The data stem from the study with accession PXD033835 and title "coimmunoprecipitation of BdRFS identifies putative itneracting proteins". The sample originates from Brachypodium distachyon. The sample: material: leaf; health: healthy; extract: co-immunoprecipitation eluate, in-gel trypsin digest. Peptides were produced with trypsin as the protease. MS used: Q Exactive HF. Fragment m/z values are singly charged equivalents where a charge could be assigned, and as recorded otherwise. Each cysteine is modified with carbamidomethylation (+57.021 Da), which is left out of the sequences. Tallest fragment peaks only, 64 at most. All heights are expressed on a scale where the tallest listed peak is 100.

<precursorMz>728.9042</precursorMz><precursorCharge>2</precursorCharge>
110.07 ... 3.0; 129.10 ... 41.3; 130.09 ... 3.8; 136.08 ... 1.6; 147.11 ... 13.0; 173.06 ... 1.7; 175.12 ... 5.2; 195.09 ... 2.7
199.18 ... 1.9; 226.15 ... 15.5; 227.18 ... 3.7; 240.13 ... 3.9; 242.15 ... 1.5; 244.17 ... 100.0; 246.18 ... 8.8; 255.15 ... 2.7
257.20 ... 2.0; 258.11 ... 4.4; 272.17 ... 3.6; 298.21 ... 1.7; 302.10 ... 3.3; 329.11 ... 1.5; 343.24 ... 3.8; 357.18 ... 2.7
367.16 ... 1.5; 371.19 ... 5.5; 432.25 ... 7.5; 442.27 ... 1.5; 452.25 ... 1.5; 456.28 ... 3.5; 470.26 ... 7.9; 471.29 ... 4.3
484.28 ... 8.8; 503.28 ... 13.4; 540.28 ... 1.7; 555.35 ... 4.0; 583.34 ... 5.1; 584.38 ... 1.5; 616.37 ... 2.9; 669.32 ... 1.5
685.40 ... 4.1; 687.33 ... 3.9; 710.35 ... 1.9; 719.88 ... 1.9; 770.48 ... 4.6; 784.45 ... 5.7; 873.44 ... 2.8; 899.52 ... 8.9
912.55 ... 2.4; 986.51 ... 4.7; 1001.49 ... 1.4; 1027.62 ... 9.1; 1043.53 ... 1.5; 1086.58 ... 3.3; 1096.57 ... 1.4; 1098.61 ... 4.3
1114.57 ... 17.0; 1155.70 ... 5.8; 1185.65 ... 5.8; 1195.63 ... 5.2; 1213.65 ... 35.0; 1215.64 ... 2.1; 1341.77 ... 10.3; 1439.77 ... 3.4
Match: DGEKKESVIGAVPK
Probability correct: 99%
Lower-ranked matches: -
Intensity explained: 69%
Protein: Thioredoxin domain-containing protein (LOC100844323, I1ITT3)
Location: 155-168
Taxon: Brachypodium distachyon
What each peak is:
  129.10 y1-18
  130.09 y1-17
  147.11 y1
  173.06 b2
  226.15 y2-18
  242.15 internal IGA
  244.17 y2
  257.20 internal KK
  302.10 b3
  343.24 y3
  471.29 y5
  540.28 b5-18
  584.38 y6
  669.32 b6-18
  687.33 b6
  770.48 y8
  899.52 y9
  986.51 b9
  1027.62 y10
  1043.53 b10
  1086.58 a11
  1096.57 b11-18
  1114.57 b11
  1155.70 y11
  1185.65 a12
  1195.63 b12-18
  1213.65 b12
  1341.77 y13